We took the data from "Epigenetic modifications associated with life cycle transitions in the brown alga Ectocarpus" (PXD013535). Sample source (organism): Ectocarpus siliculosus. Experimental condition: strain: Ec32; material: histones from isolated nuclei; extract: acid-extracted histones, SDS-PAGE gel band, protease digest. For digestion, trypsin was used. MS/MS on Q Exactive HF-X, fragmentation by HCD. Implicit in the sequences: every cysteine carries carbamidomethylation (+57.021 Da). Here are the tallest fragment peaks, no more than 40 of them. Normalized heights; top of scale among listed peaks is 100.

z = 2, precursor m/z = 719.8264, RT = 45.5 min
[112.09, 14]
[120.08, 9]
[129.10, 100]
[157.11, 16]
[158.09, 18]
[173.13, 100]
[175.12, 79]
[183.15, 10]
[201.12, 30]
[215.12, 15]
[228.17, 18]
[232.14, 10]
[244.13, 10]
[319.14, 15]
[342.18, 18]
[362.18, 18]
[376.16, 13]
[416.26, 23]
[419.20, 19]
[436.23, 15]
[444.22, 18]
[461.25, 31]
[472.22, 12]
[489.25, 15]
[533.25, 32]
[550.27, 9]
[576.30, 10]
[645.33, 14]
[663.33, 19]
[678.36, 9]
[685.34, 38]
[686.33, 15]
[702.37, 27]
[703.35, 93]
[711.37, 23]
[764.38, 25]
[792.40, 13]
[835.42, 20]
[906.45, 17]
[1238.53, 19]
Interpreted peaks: 175.12: y1+ | 416.26: y4+ | 645.33: y6+ | 792.40: y7+ | 1238.53: y11+ | 201.12: b2+ | 157.11: y1-H2O+ | 158.09: y1-NH3+ | 173.13: a2+ | 112.09: imm(R-NH3) | 120.08: imm(F)
Shortlist: {"TVDDSEFNDGAIR": 0.90}
Modified residues: none
Intensity explained: 33%
Bond coverage: 5 of 12
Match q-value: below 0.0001
Protein match: Hyaluronan/mRNA-binding protein domain-containing protein (Esi_0378_0023, D7FZM3)
Measured neutral mass: 1437.638 Da
Stretches of unproven order: T1-V2, D3-E6, N8-D9, G10-I12